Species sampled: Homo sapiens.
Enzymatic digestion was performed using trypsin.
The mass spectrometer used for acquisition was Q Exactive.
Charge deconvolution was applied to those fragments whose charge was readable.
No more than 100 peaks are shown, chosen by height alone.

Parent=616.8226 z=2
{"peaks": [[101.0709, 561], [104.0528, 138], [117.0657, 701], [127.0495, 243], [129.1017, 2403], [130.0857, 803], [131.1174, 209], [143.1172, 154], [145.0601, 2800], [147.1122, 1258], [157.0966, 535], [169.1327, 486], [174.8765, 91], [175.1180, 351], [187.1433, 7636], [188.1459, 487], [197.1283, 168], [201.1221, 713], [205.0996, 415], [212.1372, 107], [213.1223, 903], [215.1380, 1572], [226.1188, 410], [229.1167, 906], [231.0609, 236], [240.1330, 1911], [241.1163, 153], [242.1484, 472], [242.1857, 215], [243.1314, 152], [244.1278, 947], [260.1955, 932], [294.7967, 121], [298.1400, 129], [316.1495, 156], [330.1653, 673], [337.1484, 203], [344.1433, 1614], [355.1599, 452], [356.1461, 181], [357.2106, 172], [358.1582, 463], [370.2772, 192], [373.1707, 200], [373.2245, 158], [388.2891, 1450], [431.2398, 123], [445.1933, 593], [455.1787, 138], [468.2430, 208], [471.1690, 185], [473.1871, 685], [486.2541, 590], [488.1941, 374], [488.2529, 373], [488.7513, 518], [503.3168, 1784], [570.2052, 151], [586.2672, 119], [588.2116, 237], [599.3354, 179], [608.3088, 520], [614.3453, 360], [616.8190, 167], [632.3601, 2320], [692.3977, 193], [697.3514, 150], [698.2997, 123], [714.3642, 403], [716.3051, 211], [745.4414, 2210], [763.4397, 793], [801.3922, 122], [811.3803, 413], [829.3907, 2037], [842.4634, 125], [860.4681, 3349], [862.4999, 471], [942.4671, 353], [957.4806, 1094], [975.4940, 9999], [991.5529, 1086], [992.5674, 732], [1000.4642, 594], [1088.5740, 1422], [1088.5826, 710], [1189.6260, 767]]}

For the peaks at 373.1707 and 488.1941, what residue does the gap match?
Gap of 115.0234 observed, consistent with residue mass 115.0269 for aspartate (D).

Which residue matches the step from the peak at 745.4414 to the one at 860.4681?
Measured gap 115.0267 versus residue mass 115.0269: a match to aspartate (D).

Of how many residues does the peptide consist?
The peptide is 10 residues long.

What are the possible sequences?
(+43.01)-TIDDLEDKLK
P(correct): 85%

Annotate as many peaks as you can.
117.0657 = a1 | 129.1017 = y1-H2O | 130.0857 = y1-NH3 | 145.0601 = b1 | 147.1122 = y1 | 201.1221 = internal ID-CO | 215.1380 = internal LE-CO | 229.1167 = internal ID | 231.0609 = internal DD | 240.1330 = b2-H2O | 242.1857 = y2-H2O | 243.1314 = internal LE | 244.1278 = internal DK | 260.1955 = y2 | 344.1433 = internal IDD | 355.1599 = b3-H2O | 357.2106 = internal DKL | 358.1582 = internal DLE | 370.2772 = y3-H2O | 373.1707 = b3 | 373.2245 = y6++ | 388.2891 = y3 | 473.1871 = internal DDLE | 486.2541 = internal LEDK | 488.1941 = b4 | 488.2529 = y8++ | 503.3168 = y4 | 608.3088 = p-NH3++ | 614.3453 = y5-H2O | 616.8190 = p++ | 632.3601 = y5 | 745.4414 = y6 | 842.4634 = y7-H2O | 860.4681 = y7 | 957.4806 = y8-H2O | 975.4940 = y8 | 1088.5826 = y9